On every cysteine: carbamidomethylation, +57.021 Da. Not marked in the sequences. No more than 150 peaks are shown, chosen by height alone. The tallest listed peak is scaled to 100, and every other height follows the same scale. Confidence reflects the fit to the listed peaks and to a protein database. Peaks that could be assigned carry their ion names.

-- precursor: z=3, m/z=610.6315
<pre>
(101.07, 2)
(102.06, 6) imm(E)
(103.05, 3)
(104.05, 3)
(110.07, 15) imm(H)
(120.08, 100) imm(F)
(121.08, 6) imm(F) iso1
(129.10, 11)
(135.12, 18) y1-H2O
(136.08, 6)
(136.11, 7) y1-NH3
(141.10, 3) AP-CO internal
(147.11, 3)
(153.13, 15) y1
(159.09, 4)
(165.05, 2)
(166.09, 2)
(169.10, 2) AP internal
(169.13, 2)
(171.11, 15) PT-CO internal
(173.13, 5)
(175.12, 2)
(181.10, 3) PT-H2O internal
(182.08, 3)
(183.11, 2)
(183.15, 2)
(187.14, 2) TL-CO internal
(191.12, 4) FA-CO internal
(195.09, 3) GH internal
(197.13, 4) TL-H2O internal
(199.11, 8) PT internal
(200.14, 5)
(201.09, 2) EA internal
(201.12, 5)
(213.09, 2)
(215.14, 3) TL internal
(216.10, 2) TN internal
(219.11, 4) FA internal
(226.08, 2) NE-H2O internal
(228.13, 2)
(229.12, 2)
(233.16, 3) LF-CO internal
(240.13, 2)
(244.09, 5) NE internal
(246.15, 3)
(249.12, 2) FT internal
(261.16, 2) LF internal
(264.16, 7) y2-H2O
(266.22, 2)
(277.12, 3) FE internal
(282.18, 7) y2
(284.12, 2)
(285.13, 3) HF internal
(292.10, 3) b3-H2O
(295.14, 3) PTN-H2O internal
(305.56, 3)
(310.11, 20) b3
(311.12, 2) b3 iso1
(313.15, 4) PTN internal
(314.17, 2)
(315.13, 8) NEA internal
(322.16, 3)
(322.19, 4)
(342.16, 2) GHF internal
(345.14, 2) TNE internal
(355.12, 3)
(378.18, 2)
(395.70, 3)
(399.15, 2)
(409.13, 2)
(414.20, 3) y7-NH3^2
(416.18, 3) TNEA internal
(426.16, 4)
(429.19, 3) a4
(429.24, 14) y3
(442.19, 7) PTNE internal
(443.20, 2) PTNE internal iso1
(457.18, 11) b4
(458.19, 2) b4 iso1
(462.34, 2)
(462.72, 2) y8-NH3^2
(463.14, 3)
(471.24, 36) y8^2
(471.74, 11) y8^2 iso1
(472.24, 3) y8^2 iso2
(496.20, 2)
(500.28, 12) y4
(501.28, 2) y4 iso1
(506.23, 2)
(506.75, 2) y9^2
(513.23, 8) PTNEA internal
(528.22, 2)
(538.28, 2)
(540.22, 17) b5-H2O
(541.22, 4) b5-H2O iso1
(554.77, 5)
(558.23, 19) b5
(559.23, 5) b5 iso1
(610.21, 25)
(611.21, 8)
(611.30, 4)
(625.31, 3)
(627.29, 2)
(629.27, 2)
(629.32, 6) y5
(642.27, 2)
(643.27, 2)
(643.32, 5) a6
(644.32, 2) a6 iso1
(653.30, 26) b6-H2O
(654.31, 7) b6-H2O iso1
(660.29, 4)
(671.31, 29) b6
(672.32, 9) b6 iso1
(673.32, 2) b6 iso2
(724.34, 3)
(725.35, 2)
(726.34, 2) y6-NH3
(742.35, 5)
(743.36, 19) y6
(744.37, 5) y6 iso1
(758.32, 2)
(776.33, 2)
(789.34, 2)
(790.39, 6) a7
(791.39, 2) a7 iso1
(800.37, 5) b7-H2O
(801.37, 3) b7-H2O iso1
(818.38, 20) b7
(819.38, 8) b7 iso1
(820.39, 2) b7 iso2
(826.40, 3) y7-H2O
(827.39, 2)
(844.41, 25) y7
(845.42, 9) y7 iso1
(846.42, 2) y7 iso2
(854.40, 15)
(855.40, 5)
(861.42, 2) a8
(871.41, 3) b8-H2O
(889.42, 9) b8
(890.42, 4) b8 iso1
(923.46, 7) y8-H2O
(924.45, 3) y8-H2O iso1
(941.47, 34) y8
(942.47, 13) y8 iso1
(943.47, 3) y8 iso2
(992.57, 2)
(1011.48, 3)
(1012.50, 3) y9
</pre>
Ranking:
1. DGHFTLFAPTNEAFEK(+6) [99%]
Mods: a heavy SILAC label on K16 | Molecular formula: C78[13C]6H118N20O26 | Theoretical neutral mass: 1828.8727 Da | Share of listed intensity explained: 77% | Backbone bonds with an ion: 13 of 15 | Source protein: Periostin (Postn, Q62009) | Position in protein: 268-283 | Taxon: Mus musculus

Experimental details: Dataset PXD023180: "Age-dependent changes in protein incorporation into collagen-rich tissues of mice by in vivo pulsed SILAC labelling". Taxon: Mus musculus. Peptides were produced with trypsin as the protease. Fragmentation technique: HCD.